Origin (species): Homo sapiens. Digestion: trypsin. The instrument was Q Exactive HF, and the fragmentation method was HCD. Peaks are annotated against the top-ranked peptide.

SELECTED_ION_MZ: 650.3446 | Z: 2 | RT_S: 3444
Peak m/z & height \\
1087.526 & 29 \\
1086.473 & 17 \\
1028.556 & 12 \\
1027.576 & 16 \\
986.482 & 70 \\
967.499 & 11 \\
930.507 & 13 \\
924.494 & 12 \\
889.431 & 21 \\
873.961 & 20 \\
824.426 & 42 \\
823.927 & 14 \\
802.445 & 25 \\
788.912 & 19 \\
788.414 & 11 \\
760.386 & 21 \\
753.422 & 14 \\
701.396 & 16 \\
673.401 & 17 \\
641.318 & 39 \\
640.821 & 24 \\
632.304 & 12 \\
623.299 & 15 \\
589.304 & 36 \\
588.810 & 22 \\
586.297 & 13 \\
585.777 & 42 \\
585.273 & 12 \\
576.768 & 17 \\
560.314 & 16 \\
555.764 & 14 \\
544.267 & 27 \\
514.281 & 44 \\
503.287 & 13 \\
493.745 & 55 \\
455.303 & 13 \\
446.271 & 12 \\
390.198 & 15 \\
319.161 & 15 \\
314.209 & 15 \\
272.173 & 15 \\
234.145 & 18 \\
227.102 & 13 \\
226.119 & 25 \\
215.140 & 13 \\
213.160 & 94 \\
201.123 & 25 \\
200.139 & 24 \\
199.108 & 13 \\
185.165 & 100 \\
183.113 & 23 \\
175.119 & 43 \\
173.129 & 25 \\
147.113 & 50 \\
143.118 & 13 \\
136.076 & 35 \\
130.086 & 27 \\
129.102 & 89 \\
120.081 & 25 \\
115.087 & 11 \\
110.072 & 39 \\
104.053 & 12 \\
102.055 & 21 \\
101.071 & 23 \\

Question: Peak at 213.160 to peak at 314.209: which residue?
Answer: Measured gap 101.049 versus residue mass 101.048: a match to threonine (T).

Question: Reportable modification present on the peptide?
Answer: Yes. To report: carbamidomethylation on D10.

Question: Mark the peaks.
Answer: 101.071 (imm. Q) | 102.055 (imm. E) | 129.102 (y1-H2O) | 130.086 (y1-NH3) | 147.113 (y1) | 185.165 (a2) | 213.160 (b2) | 314.209 (b3) | 319.161 (y2) | 390.198 (y3) | 493.745 (y8^2) | 503.287 (y4) | 544.267 (y9^2) | 760.386 (y6) | 889.431 (y7) | 986.482 (y8) | 1087.526 (y9)

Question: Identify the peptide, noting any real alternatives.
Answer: VLTPEEQLAD[Carbamidomethyl]K
Chance of being right: 0.90

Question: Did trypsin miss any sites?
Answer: No.

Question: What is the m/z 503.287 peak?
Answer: Peak at m/z 503.287, assigned y4: the last 4 residues (LADK), charge 1+.

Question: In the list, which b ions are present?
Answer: b2 and b3.